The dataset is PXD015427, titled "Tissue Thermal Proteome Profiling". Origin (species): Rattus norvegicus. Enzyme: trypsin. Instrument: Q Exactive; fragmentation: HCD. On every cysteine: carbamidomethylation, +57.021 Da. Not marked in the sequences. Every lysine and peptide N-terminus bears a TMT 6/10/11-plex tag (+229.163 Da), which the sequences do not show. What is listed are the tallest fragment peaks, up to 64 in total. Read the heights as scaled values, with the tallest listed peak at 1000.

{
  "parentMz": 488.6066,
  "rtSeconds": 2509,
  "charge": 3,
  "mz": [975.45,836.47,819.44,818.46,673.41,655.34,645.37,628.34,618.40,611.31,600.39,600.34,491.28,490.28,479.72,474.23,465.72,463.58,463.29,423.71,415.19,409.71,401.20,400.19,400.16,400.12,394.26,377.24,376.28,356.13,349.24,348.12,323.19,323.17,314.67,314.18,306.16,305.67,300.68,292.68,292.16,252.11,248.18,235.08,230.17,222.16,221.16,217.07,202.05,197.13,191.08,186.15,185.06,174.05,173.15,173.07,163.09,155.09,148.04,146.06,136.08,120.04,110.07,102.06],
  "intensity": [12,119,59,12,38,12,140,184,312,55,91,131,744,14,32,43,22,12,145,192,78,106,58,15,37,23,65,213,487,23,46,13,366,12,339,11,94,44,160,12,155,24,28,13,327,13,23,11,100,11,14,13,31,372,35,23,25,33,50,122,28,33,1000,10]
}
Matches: {"FNHW(+31.99)ELK": "90%"}
Monoisotopic mass: 1462.7974 Da
Precursor error: +0.4 ppm
Intensity explained: 68%
Cleavages seen: 6 of 6
Measured neutral mass: 1462.798 Da
Stretches of unproven order: none
What each peak is:
376.28 y1
618.40 y3
836.47 y4
377.24 b1
491.28 b2
628.34 b3
314.67 b3 2+
423.71 b4 2+
975.45 b5
600.39 y3-H2O
818.46 y4-H2O
819.44 y4-NH3
611.31 b3-NH3
305.67 b3-H2O 2+
306.16 b3-NH3 2+
415.19 b4-NH3 2+
479.72 b5-NH3 2+
349.24 a1
463.29 a2
600.34 a3
252.11 internal NH
348.12 internal W(+31.99)E
356.13 internal HW(+31.99)
102.06 imm E
110.07 imm H
230.17 intact tag